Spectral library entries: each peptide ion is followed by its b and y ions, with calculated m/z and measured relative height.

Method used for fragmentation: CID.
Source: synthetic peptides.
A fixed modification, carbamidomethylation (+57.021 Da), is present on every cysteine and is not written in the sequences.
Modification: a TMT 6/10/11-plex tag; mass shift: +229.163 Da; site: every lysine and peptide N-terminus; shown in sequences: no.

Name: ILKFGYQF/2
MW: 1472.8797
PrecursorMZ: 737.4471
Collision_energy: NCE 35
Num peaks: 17
294.145 2 y2
343.254 24 b1
456.338 11 b2
457.208 5 y3
480.836 18 b4++
509.782 26 y6++
514.230 1 y4
566.324 1 y7++
590.878 45 b6++
654.908 100 b7++
661.298 2 y5
813.596 12 b3
960.665 4 b4
1017.686 6 b5
1018.556 20 y6
1131.640 37 y7
1180.749 10 b6

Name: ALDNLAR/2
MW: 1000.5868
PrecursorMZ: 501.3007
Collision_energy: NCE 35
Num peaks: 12
175.119 16 y1
246.156 2 y2
301.207 8 b1
359.240 2 y3
414.291 8 b2
473.283 100 y4
529.318 94 b3
588.310 5 y5
643.361 25 b4
701.394 9 y6
756.445 22 b5
827.482 31 b6

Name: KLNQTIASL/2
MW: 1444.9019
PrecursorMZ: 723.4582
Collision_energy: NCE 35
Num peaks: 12
471.810 21 b4++
522.334 53 b5++
578.876 75 b6++
587.428 7 b1
614.395 100 b7++
657.911 49 b8++
700.512 5 b2
814.555 5 b3
942.614 5 b4
1043.661 5 b5
1156.745 3 b6
1227.782 2 b7